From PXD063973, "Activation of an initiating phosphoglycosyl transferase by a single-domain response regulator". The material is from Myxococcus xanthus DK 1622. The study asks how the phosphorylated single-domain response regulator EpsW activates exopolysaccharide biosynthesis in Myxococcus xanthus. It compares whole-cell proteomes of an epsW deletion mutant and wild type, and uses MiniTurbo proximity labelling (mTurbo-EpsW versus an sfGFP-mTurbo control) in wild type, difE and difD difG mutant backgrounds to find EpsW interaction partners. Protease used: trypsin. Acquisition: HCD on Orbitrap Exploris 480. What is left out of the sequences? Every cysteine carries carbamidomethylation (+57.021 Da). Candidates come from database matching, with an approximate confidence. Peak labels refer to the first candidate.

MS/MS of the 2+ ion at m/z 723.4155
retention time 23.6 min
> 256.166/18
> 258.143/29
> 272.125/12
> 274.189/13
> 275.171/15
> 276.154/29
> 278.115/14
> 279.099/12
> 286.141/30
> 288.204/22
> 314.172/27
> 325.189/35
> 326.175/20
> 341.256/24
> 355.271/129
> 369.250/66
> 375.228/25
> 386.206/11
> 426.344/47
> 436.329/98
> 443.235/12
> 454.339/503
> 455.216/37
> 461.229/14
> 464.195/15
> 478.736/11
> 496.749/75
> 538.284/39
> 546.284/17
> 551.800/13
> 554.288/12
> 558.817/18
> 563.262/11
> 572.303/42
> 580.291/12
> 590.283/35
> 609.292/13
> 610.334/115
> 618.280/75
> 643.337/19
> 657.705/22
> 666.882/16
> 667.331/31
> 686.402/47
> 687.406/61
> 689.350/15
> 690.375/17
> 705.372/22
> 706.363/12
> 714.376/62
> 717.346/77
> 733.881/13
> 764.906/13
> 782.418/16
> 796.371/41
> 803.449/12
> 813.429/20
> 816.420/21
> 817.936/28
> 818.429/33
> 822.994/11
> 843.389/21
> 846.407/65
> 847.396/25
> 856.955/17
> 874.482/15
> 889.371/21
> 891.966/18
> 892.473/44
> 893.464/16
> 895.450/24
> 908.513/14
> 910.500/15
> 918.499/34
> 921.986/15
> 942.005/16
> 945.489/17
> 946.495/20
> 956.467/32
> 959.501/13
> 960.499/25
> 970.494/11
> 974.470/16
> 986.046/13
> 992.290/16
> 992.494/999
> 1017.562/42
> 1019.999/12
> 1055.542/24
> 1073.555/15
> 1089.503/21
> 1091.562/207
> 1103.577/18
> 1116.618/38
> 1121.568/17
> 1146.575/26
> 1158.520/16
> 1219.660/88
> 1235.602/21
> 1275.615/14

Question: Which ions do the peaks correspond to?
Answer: 276.15 is y2 +EK; 375.23 is y3 +V; 538.28 is y4 +Y; 667.33 is y5 +E; 796.37 is y6 +E; 895.45 is y7 +V; 992.49 is y8 +P; 496.75 is y8++; 1091.56 is y9 +V; 546.28 is y9++; 1219.66 is y10 +K; 610.33 is y10++; 666.88 is y11++ +L; 355.27 is b3 +LLK; 454.34 is b4 +V; 258.14 is y2-H2O; 974.47 is y8-H2O; 1073.56 is y9-H2O; 436.33 is b4-H2O; 426.34 is a4; 341.26 is internal LKV; 455.22 is internal PVEE; 618.28 is internal PVEEY; 717.35 is internal PVEEYV

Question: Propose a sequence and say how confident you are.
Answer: LLKVPVEEYVEK
Confidence in the match: 99%
Close rivals: none close
Probable second peptide in the scan: ADVVAALEGGEKNVVAAPAEQK/3 at m/z 722.72, with 275.17 is y2; 286.14 is b3; 572.30 is y5; 643.34 is y6; 714.38 is y7